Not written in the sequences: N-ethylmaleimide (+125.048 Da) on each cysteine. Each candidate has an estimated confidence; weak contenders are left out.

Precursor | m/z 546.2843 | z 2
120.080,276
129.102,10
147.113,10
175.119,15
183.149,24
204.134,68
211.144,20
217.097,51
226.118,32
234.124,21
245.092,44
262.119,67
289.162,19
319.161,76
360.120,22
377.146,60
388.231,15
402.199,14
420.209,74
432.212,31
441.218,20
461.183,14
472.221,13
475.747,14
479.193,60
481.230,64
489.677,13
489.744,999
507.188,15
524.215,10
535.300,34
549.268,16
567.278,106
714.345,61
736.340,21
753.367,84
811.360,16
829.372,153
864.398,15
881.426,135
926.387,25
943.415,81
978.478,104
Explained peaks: 489.744 y7++; 120.080 imm. F; 881.426 y6; 978.478 y7; 753.367 y5; 481.230 y7-NH3++; 535.300 y4; 226.118 PQ internal; 183.149 a2; 736.340 y5-NH3; 441.218 y6++; 211.144 b2; 289.162 y2; 388.231 y3; 864.398 y6-NH3; 175.119 y1
Proposed peptide: IPQW(+31.99)FVNR
Confidence: highly likely, 90%
Mods: dioxidation on W4 | Elemental formula: C51H74N14O13 | Precursor error: -1.8 ppm | Cleavages seen: 7 of 7 | From protein: 40S ribosomal protein s18 (FGENESH: predicted gene_2.380, A0A061AEQ7) | Residues the ladder does not order: none

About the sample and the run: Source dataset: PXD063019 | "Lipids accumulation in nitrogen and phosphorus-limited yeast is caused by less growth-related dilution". Species listed for the study: Yarrowia lipolytica and Rhodotorula toruloides. Recorded for this sample: strain: IFO0880; material: cells; method: label-free data-dependent acquisition, Orbitrap Fusion Lumos. Enzyme: trypsin. Dissociation method: HCD.